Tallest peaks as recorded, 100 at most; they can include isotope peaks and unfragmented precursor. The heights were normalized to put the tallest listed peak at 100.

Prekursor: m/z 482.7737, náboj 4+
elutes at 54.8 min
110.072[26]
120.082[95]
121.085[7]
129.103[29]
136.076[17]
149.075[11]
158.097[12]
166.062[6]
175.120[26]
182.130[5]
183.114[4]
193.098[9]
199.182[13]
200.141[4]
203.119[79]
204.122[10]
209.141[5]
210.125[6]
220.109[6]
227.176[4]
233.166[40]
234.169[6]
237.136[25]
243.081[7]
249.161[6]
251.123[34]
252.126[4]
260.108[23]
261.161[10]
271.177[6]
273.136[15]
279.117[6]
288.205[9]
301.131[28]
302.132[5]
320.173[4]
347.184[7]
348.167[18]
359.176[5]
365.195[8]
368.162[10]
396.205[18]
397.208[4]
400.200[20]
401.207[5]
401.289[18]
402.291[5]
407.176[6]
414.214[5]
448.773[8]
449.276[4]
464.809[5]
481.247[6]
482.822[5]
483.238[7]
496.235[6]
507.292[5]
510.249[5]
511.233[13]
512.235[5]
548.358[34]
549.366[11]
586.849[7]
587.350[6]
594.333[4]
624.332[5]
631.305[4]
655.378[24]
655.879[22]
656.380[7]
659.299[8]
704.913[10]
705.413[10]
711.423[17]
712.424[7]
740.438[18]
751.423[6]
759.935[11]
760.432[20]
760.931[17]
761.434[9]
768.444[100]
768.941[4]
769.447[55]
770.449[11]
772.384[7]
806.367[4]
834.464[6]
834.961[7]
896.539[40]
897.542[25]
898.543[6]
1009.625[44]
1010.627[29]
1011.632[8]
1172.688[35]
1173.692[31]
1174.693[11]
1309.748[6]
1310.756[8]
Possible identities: {"IFMQVHYLKGYFLLR": "very high, 99%"}
Formula: C95H142N22O19S | Theoretical neutral mass: 1927.0542 Da | Explained intensity: 76% | Backbone bonds with an ion: 12 of 14 | Protein: Aminopeptidase O (AOPEP, Q8N6M6) | Order not fixed by the main ion series: I1-F2, M3-Q4
Assigned peaks: y1 = 175.120, y2 = 288.205, y3 = 401.289, y4 = 548.358, y5 = 711.423, y6 = 768.444, y7 = 896.539, y7^2 = 448.773, y8 = 1009.625, y9 = 1172.688, y9^2 = 586.849, y10 = 1309.748, y10^2 = 655.378, y11^2 = 704.913, y13^2 = 834.464, b2 = 261.161, y2-NH3 = 271.177, y6-NH3 = 751.423, y12-NH3^2 = 760.432, a2 = 233.166, LL-CO internal = 199.182, VH-CO internal = 209.141, LL internal = 227.176, VH internal = 237.136, FM-CO internal = 251.123, MQ internal = 260.108, HY-CO internal = 273.136, FM internal = 279.117, HY internal = 301.131, MQV internal = 359.176, QVH internal = 365.195, GYF internal = 368.162, VHY internal = 400.200, FMQ internal = 407.176, HYL internal = 414.214, GYFL internal = 481.247, MQVH internal = 496.235, imm. H = 110.072, imm. F = 120.082, imm. Y = 136.076, imm. F+i = 121.085, a2+i = 234.169, FM-CO internal+i = 252.126, HY internal+i = 302.132, VHY internal+i = 401.207, y3+i = 402.291, y7^2+i = 449.276, y4+i = 549.366, y9^2+i = 587.350, y10^2+i = 655.879, y10^2+2i = 656.380, y11^2+i = 705.413, y5+i = 712.424, y12-NH3^2+i = 760.931, y12-NH3^2+2i = 761.434, y6+i = 769.447, y6+2i = 770.449, y13^2+i = 834.961, y7+i = 897.542, y7+2i = 898.543, y8+i = 1010.627, y8+2i = 1011.632, y9+i = 1173.692, y9+2i = 1174.693, y10+i = 1310.756

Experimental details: The biological material was derived from Homo sapiens. Proteins were proteolysed with trypsin. Fragmentation method: HCD.